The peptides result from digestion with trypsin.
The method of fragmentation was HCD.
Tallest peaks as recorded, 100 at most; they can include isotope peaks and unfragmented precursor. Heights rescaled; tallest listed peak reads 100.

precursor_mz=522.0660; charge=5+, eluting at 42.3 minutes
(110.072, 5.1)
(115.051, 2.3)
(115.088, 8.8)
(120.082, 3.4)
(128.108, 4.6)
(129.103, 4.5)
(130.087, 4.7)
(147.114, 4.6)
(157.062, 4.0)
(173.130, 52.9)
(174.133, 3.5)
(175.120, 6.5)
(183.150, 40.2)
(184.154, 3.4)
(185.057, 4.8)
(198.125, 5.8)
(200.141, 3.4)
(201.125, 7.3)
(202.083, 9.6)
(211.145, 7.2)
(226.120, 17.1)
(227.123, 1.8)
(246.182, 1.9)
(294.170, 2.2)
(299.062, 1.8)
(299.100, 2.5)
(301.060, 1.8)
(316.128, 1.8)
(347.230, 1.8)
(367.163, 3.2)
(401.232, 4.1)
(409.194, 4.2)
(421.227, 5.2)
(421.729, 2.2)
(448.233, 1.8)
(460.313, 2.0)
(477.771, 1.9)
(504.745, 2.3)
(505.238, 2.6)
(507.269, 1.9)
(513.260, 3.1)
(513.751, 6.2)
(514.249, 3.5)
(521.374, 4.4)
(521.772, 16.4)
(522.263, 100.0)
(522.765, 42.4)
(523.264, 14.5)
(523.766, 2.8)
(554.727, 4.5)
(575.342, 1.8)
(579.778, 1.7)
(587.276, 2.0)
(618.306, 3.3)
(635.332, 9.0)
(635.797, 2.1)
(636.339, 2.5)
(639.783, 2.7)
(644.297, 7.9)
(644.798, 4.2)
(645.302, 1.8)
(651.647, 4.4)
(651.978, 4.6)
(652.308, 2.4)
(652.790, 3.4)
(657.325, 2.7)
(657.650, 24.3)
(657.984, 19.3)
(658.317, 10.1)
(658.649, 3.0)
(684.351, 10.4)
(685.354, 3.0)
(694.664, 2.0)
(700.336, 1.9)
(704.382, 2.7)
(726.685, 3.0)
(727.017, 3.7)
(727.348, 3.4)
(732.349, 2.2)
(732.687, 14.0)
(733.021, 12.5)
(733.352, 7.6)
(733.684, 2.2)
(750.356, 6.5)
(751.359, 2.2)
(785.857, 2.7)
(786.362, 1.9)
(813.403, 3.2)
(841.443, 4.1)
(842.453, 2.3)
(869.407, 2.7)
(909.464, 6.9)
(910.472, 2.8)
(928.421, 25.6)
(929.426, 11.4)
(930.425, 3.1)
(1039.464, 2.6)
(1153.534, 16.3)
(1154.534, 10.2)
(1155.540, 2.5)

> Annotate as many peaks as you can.
175.120 = y1 +R, 507.269 = y4 +FGQ, 635.332 = y5 +Q, 750.356 = y6 +N(deam), 579.778 = y9²⁺ +DHR, 644.297 = y10²⁺ +E, 785.857 = y13²⁺ +PAD, 657.650 = y16³⁺ +PFR, 700.336 = y17³⁺ +Q, 732.687 = y18³⁺ +P, 201.125 = b2 +SI, 618.306 = y5-NH3, 513.751 = y8-NH3²⁺, 173.130 = a2, 401.232 = int PFR, 409.194 = int DHR, 684.351 = int PFRPAD, 110.072 = immonium H, 120.082 = immonium F, 174.133 = a2 iso1, 514.249 = y8-NH3²⁺ iso1, 636.339 = y5 iso1, 644.798 = y10²⁺ iso1, 645.302 = y10²⁺ iso2, 657.984 = y16³⁺ iso1, 658.317 = y16³⁺ iso2, 658.649 = y16³⁺ iso3, 685.354 = int PFRPAD iso1, 733.021 = y18³⁺ iso1, 733.352 = y18³⁺ iso2, 733.684 = y18³⁺ iso3, 751.359 = y6 iso1, 786.362 = y13²⁺ iso1

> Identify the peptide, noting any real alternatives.
SIPIPQPFRPADEDHRN(deam)QFGQR (high, 95%)

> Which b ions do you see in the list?
b2.